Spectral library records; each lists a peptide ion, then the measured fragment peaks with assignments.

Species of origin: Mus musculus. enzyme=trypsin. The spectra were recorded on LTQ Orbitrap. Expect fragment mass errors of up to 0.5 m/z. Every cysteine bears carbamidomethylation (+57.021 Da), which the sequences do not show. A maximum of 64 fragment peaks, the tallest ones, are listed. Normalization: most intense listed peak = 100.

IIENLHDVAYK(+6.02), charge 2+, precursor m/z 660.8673
(638.51 100)
(651.17 54)
(775.26 51)
(652.05 51)
(538.71 45) "y9-H2O^2"
(506.51 38)
(547.75 38) "y9^2"
(1094.57 36) "y9"
(604.29 25) "y10^2"
(874.34 24)
(738.49 24) "y6"
(588.02 23)
(776.38 22)
(965.49 19) "y8"
(1168.56 19) "b10"
(642.26 18)
(639.34 18)
(544.20 17)
(445.17 16)
(601.28 16) "y5"
(934.45 16) "b8"
(851.12 15)
(1005.48 15) "b9"
(875.41 15)
(720.30 13) "b6 or y6-H2O"
(737.88 13)
(486.37 11) "y4"
(835.50 10) "b7"
(1093.68 10)
(629.68 10)
(643.34 10)
(387.25 10) "y3"
(609.65 10)
(1172.58 9)
(1076.50 9) "y9-H2O"
(583.29 9) "b5"
(648.71 9)
(730.35 7)
(539.36 6)
(589.49 6)
(1173.56 6)
(858.38 5)
(545.14 5)
(647.87 5)
(628.76 5)
(442.36 5) "a4"
(402.21 5)
(964.76 5)
(916.63 5)
(907.65 5)
(588.87 5)
(600.42 5)
(1011.63 5)
(605.68 5)
(1045.33 5)
(718.32 5)
(446.26 5)
(501.25 4)
(586.39 4)
(1044.23 4)
(470.22 4) "b4"
(630.62 4)
(579.69 4)
(483.37 4) "y8^2"
ID confidence: 99%